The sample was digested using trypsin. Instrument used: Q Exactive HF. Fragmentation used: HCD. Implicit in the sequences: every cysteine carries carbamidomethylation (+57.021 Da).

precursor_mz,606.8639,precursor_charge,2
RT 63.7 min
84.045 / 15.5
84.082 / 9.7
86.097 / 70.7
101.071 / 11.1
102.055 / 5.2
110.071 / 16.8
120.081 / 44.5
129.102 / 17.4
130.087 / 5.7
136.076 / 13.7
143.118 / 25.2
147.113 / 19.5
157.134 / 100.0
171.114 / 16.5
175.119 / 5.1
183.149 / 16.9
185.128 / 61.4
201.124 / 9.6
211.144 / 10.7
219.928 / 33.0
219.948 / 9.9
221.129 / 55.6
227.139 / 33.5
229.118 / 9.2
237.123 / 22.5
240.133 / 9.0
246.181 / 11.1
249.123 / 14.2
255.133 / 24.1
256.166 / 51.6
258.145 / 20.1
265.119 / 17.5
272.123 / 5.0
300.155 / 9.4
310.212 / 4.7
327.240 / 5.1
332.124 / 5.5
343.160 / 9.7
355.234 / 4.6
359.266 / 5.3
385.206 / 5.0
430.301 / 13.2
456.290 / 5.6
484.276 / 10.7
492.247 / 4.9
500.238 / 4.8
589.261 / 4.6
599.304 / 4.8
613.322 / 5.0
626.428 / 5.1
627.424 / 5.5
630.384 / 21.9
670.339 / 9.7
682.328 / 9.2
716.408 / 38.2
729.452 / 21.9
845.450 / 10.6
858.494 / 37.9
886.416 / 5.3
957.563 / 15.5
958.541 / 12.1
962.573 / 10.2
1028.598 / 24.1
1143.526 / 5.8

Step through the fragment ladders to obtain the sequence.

A neutral mass of 1211.713 Da follows from the precursor at m/z 606.8639 with charge 2+.

y series, reading in from the C-terminus, initial value water plus a proton (19.018):
y1 147.113: +128.095 = K
y2 246.181: +99.068 = V
y3 359.266: +113.085 = L/I
y4 430.301: +71.035 = A
y6 630.384: +200.083 = maybe A + E; order not shown
y7 729.452: +99.068 = V
y8 858.494: +129.042 = E
y9 957.563: +99.069 = V
y10 1028.598: +71.035 = A
End of the y ladder to MH+: 184.12 = maybe A + L/I; order not shown

The b series is read from the N-terminus and starts from a proton (1.007):
b2 185.128: +184.121 = maybe A + L/I; order not shown
b3 256.166: +71.038 = A
b4 355.234: +99.068 = V
b5 484.276: +129.042 = E

These singly charged ions give only part of the sequence: (184.121 Da)AVEV(200.083 Da)ALVK. Each L may be isoleucine.

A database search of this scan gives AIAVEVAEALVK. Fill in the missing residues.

184.121 Da is AI, whose residues add up to 184.121.
200.083 Da is AE, whose residues add up to 200.080.
The peptide's calculated mass is 1211.713 Da.

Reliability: very strong, 99%
Fragment annotation: 147.113: y(1) +K | 246.181: y(2) +V | 359.266: y(3) +L | 430.301: y(4) +A | 630.384: y(6) +AE | 729.452: y(7) +V | 858.494: y(8) +E | 957.563: y(9) +V | 1028.598: y(10) +A | 185.128: b(2) +AI | 256.166: b(3) +A | 355.234: b(4) +V | 484.276: b(5) +E | 129.102: y(1)-H2O | 130.087: y(1)-NH3 | 157.134: a(2) | 327.240: a(4) | 143.118: int. AV-CO | 171.114: int. AV | 201.124: int. VE-CO | 229.118: int. VE | 272.123: int. AEA | 300.155: int. AVE | 385.206: int. AEAL | 84.045: imm. E-H2O | 84.082: imm. K-NH3 | 86.097: imm. L/I | 102.055: imm. E